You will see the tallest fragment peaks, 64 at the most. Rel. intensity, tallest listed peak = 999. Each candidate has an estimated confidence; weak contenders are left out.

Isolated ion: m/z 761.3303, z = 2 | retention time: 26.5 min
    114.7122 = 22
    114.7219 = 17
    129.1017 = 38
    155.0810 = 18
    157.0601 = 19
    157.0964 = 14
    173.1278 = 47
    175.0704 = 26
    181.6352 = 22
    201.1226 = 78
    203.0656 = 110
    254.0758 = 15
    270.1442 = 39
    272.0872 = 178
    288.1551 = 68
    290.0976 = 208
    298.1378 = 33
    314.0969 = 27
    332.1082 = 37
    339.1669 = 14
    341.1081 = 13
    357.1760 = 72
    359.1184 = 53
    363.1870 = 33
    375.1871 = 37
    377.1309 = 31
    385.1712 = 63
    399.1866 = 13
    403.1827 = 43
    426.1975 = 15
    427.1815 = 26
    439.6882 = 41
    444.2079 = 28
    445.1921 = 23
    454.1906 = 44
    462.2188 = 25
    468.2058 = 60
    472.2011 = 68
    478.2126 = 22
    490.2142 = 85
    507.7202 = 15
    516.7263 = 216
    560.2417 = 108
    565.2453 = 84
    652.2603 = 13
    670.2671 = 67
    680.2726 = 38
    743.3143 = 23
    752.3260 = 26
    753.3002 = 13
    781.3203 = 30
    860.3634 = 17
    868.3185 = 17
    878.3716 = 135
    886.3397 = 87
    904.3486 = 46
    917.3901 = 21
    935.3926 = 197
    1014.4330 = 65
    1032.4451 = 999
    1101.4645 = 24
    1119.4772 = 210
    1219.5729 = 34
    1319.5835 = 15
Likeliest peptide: SDSLSPGPTDSDTDK, 0.99
Modifications: none; Molecular formula: C60H96N16O30; Theoretical neutral mass: 1520.6478 Da; Share of listed intensity explained: 82%; Cleavages seen: 11 of 14; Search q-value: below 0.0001; Residues the ladder does not order: S1-D2, T13-K15
Annotation: 129.1017: y1-H2O; 155.0810: PG internal; 173.1278: SL-CO internal; 175.0704: a2; 201.1226: SL internal; 203.0656: b2; 270.1442: SLS-H2O internal; 272.0872: b3-H2O; 288.1551: SLS internal; 290.0976: b3; 314.0969: DTD-H2O internal; 332.1082: DTD internal; 339.1669: SPGP internal; 363.1870: y3; 375.1871: a4; 385.1712: b4-H2O; 403.1827: b4; 439.6882: y8^2+; 462.2188: a5; 468.2058: PGPTD internal; 472.2011: b5-H2O; 478.2126: y4; 490.2142: b5; 507.7202: y10-H2O^2+; 516.7263: y10^2+; 560.2417: y11^2+; 565.2453: y5; 680.2726: y6; 752.3260: p-H2O^2+; 781.3203: y7; 860.3634: y8-H2O; 878.3716: y8; 917.3901: y9-H2O; 935.3926: y9; 1014.4330: y10-H2O; 1032.4451: y10; 1101.4645: y11-H2O; 1119.4772: y11; 1319.5835: y13

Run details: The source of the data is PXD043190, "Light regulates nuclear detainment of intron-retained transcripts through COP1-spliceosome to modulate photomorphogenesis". This one is from Arabidopsis thaliana. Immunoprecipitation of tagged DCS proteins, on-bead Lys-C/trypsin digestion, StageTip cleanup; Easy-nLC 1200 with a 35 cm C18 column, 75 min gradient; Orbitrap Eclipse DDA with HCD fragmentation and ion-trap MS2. Conditions of this sample: genotype: DCS2 overexpression (YFP tag); treatment: immunoprecipitation bait DCS2 (YFP tag). Digestion of the proteins employed trypsin. The spectra were recorded with HCD fragmentation.